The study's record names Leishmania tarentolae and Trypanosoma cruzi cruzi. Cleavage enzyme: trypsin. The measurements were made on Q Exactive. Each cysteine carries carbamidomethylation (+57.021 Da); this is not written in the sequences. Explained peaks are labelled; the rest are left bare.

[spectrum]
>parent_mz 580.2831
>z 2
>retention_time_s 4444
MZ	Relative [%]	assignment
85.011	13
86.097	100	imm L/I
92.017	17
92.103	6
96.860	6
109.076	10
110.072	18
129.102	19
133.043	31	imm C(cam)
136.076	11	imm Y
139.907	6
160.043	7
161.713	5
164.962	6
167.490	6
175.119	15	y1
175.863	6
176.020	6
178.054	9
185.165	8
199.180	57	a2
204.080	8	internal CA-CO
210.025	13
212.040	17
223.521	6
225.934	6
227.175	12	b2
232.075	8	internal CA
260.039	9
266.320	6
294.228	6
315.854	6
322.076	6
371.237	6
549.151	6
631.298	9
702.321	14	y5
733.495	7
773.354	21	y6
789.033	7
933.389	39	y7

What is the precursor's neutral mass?
First m/z − 1.00728, then × 2: 1158.552 Da.

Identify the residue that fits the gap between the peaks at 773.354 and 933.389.
That is a gap of 160.035, so it matches cysteine (C) with carbamidomethylation (residue mass 160.031).

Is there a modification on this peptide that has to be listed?
The answer is no.

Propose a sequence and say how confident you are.
LLCAYNYSR
Conf.: 0.98

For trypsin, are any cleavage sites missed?
The peptide contains none.